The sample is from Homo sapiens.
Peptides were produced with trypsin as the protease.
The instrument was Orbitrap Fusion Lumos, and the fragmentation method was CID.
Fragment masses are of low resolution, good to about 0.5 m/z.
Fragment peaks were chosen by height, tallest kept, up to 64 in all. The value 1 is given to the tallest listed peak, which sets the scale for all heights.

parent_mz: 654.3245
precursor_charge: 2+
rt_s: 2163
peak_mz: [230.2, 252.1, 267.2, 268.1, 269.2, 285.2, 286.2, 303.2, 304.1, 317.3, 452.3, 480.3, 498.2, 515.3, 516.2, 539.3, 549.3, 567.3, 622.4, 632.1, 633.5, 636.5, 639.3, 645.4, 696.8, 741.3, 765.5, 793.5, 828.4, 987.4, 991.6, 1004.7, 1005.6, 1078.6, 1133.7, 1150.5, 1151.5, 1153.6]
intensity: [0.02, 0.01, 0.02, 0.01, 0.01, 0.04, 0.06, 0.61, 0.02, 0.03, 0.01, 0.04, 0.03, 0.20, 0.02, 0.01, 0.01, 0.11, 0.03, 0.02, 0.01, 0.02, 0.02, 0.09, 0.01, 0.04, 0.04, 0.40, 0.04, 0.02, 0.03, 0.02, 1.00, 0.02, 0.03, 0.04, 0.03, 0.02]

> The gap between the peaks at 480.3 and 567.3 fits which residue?
They sit 87.0 apart, and that matches serine (S) (residue mass 87.0).

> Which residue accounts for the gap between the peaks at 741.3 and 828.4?
The interval measures 87.1 and matches serine (S), residue mass 87.0.

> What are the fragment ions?
y2 +QR at 303.2 | y4 +PD at 515.3 | y6 +PE at 741.3 | y7 +S at 828.4 | y8 +Y at 991.6 | b1 +[+229.1629]-S at 317.3 | b2 +Y at 480.3 | b3 +S at 567.3 | b5 +PE at 793.5 | b7 +PD at 1005.6 | b8 +Q at 1133.7 | y2-H2O at 285.2 | y2-NH3 at 286.2 | y4-NH3 at 498.2 | a4 at 636.5 | a5 at 765.5 | precursor-H2O^2 at 645.4 | y4 iso1 at 516.2

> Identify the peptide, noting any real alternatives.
{"[+229.1629]-SYSPEPDQR": "99%"}

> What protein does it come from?
Tripeptidyl-peptidase 1 (TPP1, O14773), residues 20 to 28.